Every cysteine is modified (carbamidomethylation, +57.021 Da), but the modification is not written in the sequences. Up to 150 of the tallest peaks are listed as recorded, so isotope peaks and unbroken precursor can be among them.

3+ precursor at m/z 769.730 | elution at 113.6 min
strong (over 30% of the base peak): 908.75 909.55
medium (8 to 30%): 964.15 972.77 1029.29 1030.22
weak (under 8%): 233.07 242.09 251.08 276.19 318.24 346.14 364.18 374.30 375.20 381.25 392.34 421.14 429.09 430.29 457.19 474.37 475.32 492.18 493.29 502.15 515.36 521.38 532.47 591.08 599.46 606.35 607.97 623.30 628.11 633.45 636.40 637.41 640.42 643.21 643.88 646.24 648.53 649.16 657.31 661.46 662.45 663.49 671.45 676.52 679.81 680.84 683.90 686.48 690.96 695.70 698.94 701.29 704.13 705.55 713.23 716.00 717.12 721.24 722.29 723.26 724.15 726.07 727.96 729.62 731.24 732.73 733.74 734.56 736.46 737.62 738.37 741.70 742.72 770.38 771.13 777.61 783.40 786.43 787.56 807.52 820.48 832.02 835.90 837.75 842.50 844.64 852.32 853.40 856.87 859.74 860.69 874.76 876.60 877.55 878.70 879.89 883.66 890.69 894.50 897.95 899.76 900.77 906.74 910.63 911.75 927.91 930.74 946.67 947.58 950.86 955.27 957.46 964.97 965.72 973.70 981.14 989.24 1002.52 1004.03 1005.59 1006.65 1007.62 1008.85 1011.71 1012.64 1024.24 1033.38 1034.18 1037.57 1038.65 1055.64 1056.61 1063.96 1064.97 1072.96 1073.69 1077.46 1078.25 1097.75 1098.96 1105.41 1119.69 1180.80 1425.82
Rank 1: YSLQPFFEDFSSPFLNLKK
Confidence in the match: 0.99
Alternative assignments: none close
Calculated monoisotopic mass: 2306.1623 Da
Bonds covered: 5 of 18
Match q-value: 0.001
Measured neutral mass: 2306.168 Da
Annotated peaks: 346.14 [b3-H2O]; 492.18 [b4]; 493.29 [b4 iso1]; 859.74 [y7]; 860.69 [y7 iso1]; 899.76 [y15-H2O 2+]; 908.75 [y15 2+]; 972.77 [y16 2+]; 1029.29 [y17 2+]; 1072.96 [y18 2+]

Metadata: The study's record names Mesomycoplasma hyopneumoniae 232 and Mycoplasma feriruminatoris. Whole-proteome label-free shotgun comparison of a slow-growing mycoplasma (M. hyopneumoniae) and a fast-growing one (M. feriruminatoris) to study proteome features linked to growth rate. Cells of each species were grown in their own medium, lysed with urea or SDS buffer, with two biological replicates per condition and species. Sample conditions: strain: 232; material: cells; medium: Hayflick medium without glucose with 0.5% sodium pyruvate; time: 48 h growth. The proteins had been digested by trypsin. Measured on LTQ Orbitrap Velos (CID). Fragment m/z values are accurate only to about 0.5.